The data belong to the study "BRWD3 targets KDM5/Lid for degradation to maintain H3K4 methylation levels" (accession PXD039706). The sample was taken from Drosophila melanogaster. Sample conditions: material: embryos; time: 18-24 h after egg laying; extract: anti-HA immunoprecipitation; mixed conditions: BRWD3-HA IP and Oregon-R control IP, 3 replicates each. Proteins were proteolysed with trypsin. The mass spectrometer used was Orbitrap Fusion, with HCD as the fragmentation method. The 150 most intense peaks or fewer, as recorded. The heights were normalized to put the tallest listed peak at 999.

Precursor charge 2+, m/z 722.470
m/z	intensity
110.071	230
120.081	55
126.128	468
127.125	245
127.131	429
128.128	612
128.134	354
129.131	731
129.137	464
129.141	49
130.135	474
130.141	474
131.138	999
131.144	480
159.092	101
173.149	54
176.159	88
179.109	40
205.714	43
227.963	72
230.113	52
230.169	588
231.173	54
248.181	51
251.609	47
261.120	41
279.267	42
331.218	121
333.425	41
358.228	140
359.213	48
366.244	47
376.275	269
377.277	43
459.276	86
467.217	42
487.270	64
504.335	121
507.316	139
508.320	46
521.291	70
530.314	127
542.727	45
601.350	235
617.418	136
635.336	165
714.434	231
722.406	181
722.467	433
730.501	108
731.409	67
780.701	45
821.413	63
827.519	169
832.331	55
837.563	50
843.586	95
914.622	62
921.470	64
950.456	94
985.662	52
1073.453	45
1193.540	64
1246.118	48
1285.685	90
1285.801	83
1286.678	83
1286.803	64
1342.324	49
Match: (+229.16)-TQAAIILQK(+229.16)
Confidence: 0.99
Mods: a TMT 6/10/11-plex tag on the N-terminus and a TMT 6/10/11-plex tag on K9
Molecular formula: C60[13C]8H120N14[15N]2O17
Calculated monoisotopic mass: 1442.9226 Da
Share of listed intensity explained: 75%
Bond coverage: 8 of 8
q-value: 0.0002
Measured neutral mass: 1442.925 Da
Residues whose order the peaks leave open: none
Peak annotations: 131.138: reporter ion, 129.131: reporter ion, 128.128: reporter ion, 230.169: intact tag, 131.144: reporter ion, 130.135: reporter ion, 130.141: reporter ion, 126.128: reporter ion, 129.137: reporter ion, 722.467: prec^2+, 127.131: reporter ion, 128.134: reporter ion, 376.275: y1, 127.125: reporter ion, 601.350: b4, 714.434: b5, 827.519: b6, 617.418: y3, 530.314: b3, 504.335: y2, 331.218: b1, 730.501: y4, 843.586: y5, 459.276: b2, 914.622: y6, 231.173: intact tag iso1, 985.662: y7, 129.141: reporter ion, 377.277: y1 iso1